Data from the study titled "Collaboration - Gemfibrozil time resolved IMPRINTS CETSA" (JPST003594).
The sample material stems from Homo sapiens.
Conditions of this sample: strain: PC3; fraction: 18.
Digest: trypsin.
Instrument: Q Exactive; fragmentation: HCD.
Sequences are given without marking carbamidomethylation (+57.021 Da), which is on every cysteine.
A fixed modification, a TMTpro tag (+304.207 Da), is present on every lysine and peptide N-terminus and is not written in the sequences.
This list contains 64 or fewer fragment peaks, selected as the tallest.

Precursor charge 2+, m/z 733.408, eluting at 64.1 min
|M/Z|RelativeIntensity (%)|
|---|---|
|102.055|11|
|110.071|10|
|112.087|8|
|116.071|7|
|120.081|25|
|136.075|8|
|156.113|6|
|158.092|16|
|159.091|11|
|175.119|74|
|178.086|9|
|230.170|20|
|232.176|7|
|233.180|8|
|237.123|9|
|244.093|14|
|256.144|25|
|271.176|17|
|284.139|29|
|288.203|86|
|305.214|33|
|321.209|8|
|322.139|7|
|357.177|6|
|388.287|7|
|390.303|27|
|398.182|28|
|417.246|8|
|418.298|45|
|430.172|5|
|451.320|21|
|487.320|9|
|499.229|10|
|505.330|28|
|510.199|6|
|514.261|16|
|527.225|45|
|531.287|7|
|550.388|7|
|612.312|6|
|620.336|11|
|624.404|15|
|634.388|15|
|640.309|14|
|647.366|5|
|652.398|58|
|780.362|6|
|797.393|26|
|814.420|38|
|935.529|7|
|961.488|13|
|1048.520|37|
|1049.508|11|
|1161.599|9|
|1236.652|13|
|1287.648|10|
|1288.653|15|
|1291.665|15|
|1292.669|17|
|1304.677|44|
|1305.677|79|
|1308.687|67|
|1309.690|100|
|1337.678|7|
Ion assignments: 102.055 (Imm-E), 112.087 (Imm-R-NH3), 120.081 (Imm-F), 158.092 (y1-NH3), 159.091 (Imm-W), 175.119 (y1), 244.093 (NE internal), 256.144 (PW-CO internal), 271.176 (y2-NH3), 284.139 (PW internal), 288.203 (y2), 305.214 (intact tag), 357.177 (NEI internal), 390.303 (a1), 398.182 (PWN internal), 417.246 (y3), 418.298 (b1), 430.172 (WNE internal), 487.320 (b2-H2O), 505.330 (b2), 514.261 (y4-NH3), 527.225 (PWNE internal), 531.287 (y4), 624.404 (a3), 634.388 (b3-H2O), 640.309 (PWNEI internal), 652.398 (b3), 797.393 (y6-NH3), 814.420 (y6), 935.529 (b5), 961.488 (y7), 1048.520 (y8), 1161.599 (b7-NH3)
Candidate: ISFPWNEIR
How sure: 99%
Modified residues: only the fixed ones
Formula: C63[13C]7H105N15[15N]2O17
Backbone bonds with an ion: 7 of 8
Protein match: Merlin (NF2, P35240)
Residues: 254-262
Organism: Homo sapiens
Order not fixed by the main ion series: P4-W5